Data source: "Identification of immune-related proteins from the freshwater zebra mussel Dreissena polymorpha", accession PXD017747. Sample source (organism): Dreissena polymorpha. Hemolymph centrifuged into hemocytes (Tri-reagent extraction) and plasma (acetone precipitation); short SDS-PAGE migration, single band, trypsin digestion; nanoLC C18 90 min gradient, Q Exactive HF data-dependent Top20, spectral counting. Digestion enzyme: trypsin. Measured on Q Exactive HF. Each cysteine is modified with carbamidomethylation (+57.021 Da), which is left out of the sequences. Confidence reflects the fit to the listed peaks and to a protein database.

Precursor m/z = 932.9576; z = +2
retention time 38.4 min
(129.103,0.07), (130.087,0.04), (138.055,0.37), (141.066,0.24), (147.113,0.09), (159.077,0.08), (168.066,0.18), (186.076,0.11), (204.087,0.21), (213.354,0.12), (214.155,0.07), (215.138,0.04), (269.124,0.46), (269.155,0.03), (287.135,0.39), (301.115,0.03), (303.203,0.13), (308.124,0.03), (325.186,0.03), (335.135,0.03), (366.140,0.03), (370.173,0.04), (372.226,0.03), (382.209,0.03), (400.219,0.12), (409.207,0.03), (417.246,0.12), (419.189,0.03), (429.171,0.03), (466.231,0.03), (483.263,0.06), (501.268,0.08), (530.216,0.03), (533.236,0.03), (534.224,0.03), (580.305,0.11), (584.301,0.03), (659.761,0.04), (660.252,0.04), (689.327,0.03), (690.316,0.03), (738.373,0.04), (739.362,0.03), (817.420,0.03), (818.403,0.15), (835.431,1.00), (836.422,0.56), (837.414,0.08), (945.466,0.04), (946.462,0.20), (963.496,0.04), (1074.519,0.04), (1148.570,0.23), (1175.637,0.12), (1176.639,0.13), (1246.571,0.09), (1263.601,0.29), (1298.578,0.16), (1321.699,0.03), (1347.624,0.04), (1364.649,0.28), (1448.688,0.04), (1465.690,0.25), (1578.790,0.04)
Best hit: GTQLTTN(+0.98)GQQPGTYNGVK
Chance of being right: 99%
Elemental formula: C78H125N23O30
Calculated mass: 1863.8963 Da
Explained intensity: 65%
Organism: Dreissena polymorpha
Order not shown by the fragments: G1-T2, G8-Q9, G12-T13, G16-V17
What each peak is: 835.431 -> y8+, 269.124 -> b3-H2O+, 287.135 -> b3+, 1263.601 -> y12+, 1364.649 -> y13+, 1465.690 -> y14+, 141.066 -> b2-H2O+, 1148.570 -> y11+, 946.462 -> y9-NH3+, 818.403 -> y8-NH3+, 303.203 -> y3+, 417.246 -> y4+, 400.219 -> b4+, 580.305 -> y5+, 147.113 -> y1+, 1246.571 -> y12-NH3+, 501.268 -> b5+, 159.077 -> b2+, 129.103 -> y1-H2O+, 483.263 -> b5-H2O+, 963.496 -> y9+, 1347.624 -> y13-NH3+, 130.087 -> y1-NH3+, 1578.790 -> y15+, 1074.519 -> y10-NH3+, 215.138 -> int LT, 738.373 -> y7+, 335.135 -> int YNG, 584.301 -> b6-H2O+, 382.209 -> b4-H2O+, 817.420 -> y8-H2O+, 372.226 -> a4+, 533.236 -> int PGTYN, 301.115 -> int N(+0.98)GQ, 429.171 -> int N(+0.98)GQQ